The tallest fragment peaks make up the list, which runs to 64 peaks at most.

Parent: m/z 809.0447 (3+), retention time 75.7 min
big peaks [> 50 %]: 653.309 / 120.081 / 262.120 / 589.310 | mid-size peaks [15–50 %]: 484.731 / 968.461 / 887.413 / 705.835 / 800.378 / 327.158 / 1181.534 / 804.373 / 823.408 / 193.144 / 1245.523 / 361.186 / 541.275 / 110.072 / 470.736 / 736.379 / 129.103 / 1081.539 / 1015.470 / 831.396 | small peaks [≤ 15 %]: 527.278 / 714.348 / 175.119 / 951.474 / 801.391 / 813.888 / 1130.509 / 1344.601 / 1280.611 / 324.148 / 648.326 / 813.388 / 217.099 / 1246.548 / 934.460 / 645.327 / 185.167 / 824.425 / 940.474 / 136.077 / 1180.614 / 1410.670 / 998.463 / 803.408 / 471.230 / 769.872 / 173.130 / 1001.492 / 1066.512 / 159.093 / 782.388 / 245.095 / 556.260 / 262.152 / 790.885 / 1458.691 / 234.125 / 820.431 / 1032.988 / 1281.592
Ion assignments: 175.119 y1 +R, 262.152 y2 +S, 556.260 y4 +FM(ox), 653.309 y5 +P, 327.158 y5(2+), 800.378 y6 +F, 887.413 y7 +S, 1015.470 y8 +Q, 1130.509 y9 +D, 1245.523 y10 +D, 1344.601 y11 +V, 1032.988 y16(2+), 262.120 b2 +FN, 361.186 b3 +V, 831.396 b6 +FHW, 968.461 b7 +H, 484.731 b7(2+), 1081.539 b8 +I, 541.275 b8(2+), 1180.614 b9 +V, 648.326 b10(2+) +D, 1410.670 b11 +D, 705.835 b11(2+), 769.872 b12(2+) +Q, 813.388 b13(2+) +S, 589.310 y5-CH4SO, 736.379 y6-CH4SO, 823.408 y7-CH4SO, 951.474 y8-CH4SO, 1181.534 y10-CH4SO, 245.095 b2-NH3, 804.373 b13-H2O(2+), 234.125 a2, 803.408 a6, 324.148 int. HW, 110.072 imm H, 120.081 imm F, 159.093 imm W, 813.888 b13(2+) M+1
Ranking:
1) FNVFHWHIVDDQSFPFM(ox)SR (leaning, 75%)

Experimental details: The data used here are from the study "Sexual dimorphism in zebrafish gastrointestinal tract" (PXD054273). Biological source: Danio rerio. Label-free proteomics of the zebrafish gastrointestinal tract to identify proteins underlying sexual dimorphism in digestion, absorption and drug metabolism. The proteins were cleaved with trypsin. The peptide ions were fragmented by HCD; the mass spectrometer was Q Exactive HF.